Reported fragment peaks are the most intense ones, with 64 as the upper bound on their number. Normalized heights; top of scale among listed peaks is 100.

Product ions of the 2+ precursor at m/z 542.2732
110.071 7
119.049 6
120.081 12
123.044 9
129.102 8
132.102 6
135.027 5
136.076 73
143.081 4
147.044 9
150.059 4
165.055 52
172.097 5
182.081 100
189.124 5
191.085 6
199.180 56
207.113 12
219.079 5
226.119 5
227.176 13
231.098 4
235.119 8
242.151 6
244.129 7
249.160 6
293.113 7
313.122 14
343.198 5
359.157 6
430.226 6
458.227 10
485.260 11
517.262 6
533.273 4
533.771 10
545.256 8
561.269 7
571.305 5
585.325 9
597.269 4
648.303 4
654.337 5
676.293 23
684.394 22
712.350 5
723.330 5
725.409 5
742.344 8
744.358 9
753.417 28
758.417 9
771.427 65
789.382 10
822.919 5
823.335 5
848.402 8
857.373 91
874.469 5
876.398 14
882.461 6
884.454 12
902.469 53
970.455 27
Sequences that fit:
1. LLDKDVSMY (confidence 99%)
Calculated mass: 1082.5318 Da
Explained intensity: 64%
Backbone bonds with an ion: 7 of 8
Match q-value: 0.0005
Source protein: Homeobox protein CDX-2 (CDX2, Q99626)
Position in protein: 6-14
Species: Homo sapiens
Residues whose order the peaks leave open: K4-D5
Peak annotations: Imm-Y = 136.076, y1 = 182.081, int. SM-CO = 191.085, a2 = 199.180, int. SM = 219.079, b2 = 227.176, int. DK = 244.129, y2 = 313.122, int. KDV = 343.198, int. DKD = 359.157, int. DKDV = 458.227, precursor-H2O++ = 533.273, b5 = 585.325, b6 = 684.394, y6 = 742.344, b7-H2O = 753.417, b7 = 771.427, y7 = 857.373, a8 = 874.469, b8-H2O = 884.454, b8 = 902.469, y8 = 970.455

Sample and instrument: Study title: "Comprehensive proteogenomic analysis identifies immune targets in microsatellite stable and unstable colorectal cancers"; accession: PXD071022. Organism of origin: Homo sapiens. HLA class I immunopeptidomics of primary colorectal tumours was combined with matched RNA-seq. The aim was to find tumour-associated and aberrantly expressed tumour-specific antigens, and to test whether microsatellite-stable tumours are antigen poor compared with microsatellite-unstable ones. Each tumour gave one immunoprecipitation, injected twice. Conditions of this sample: material: primary tumor tissue (large intestine); clinical group: colorectal adenocarcinoma; extract: HLA class I peptides (W6/32 immunoprecipitation). Proteolytic digestion was not part of the sample preparation. The peptides were measured on Orbitrap Ascend.